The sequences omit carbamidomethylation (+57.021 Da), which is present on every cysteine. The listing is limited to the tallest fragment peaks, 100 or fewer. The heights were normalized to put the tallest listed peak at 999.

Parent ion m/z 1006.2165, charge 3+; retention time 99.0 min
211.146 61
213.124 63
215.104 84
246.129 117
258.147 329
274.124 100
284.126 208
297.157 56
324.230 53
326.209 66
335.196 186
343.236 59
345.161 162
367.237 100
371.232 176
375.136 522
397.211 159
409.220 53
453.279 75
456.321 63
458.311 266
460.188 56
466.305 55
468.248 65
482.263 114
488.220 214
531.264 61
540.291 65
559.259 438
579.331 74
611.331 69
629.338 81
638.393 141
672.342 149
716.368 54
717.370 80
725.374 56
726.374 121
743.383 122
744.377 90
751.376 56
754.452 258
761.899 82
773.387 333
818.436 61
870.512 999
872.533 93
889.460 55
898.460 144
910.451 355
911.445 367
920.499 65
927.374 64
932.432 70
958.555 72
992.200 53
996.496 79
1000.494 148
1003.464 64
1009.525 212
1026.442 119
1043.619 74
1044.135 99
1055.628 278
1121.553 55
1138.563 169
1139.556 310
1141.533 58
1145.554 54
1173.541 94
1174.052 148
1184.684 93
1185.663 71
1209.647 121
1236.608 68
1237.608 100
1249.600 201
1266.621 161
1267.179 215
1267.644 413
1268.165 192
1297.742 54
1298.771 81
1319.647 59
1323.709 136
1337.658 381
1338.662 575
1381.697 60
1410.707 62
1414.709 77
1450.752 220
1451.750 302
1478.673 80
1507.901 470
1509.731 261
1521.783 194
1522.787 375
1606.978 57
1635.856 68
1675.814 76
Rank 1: TGVLLDCGDGITHAVPILEGKPVTDAIVR
ID confidence: 90%
Explained intensity: 28%; Backbone bonds with an ion: 13 of 28; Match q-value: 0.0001; Protein: Actin, putative (8023502, B7P258); Observed mass: 3015.628 Da
Matched peaks: {"y8": 870.512, "y14": 1507.901, "b3": 258.147, "y10": 1055.628, "y4": 458.311, "b15": 1509.731, "y14^2": 754.452, "y24^2": 1267.179, "b4": 371.232, "PILEGK internal": 638.393, "y25^2": 1323.709, "y23^2": 1209.647, "y11": 1184.684, "y20^2": 1043.619, "y18^2": 958.555, "y26^3": 920.499, "b14": 1410.707, "a4": 343.236, "y15": 1606.978, "b5-H2O": 466.305, "y12": 1297.742, "PIL internal": 324.230, "GITH internal": 409.220}
Probably co-isolated: DVCIALAQEVHGSFFSTK [z=2] - b2 215.104, y3 335.196, b3 375.136, y4 482.263, b4 488.220, b5 559.259, y5 629.338, b6 672.342, y6 716.368, b7 743.383, y7 773.387, y8 910.451, y9 1009.525, y10 1138.563, b11 1236.608, y11 1266.621, y12 1337.658, y13 1450.752, y14 1521.783

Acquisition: Species listed for the study: Ixodes scapularis and Oryctolagus cuniculus. Sample details: extract: urea protein extract, trypsin digest. For digestion, trypsin was used. Mass spectrometer used: Q Exactive HF.